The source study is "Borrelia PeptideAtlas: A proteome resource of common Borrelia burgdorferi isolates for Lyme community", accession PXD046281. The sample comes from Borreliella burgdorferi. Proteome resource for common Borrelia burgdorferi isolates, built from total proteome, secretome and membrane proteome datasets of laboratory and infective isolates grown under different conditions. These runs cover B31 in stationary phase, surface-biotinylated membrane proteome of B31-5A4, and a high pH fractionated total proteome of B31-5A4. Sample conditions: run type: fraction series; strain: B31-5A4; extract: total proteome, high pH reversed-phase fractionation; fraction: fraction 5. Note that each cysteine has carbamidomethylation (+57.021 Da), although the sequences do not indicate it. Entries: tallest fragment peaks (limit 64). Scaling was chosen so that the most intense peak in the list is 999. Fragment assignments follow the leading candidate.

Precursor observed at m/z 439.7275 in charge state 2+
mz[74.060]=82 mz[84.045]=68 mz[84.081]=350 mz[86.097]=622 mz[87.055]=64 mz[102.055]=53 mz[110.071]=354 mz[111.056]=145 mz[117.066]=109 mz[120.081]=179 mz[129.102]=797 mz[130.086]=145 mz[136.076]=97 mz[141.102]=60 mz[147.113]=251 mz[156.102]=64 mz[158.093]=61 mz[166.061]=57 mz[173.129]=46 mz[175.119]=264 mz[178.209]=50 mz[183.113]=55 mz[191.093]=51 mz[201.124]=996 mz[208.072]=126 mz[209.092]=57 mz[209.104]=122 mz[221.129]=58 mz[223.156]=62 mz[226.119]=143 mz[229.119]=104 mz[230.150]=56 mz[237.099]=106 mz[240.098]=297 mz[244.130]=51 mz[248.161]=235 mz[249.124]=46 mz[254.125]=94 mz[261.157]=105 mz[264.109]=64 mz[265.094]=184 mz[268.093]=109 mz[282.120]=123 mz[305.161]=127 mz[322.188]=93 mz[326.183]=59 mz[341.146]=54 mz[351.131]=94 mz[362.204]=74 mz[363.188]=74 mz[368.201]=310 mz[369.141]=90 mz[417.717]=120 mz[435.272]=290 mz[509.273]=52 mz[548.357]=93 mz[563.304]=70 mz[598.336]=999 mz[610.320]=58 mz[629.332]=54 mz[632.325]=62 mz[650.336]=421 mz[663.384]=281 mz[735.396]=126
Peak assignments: 201.12 -> a2, 129.10 -> y1-H2O, 86.10 -> imm. L/I, 650.34 -> y6, 84.08 -> imm. K-NH3, 147.11 -> y1, 248.16 -> y2, 130.09 -> y1-NH3, 229.12 -> b2, 74.06 -> imm. T, 363.19 -> y3, 563.30 -> y5, 632.33 -> y6-H2O, 230.15 -> y2-H2O
Peptide matches:
  DISSLN[Deamidated]TK (very high)
PTMs: deamidation on N6
Formula: C36H63N9O16
Mass error: +1.3 ppm
Order not shown by the fragments: D1-I2, S4-L5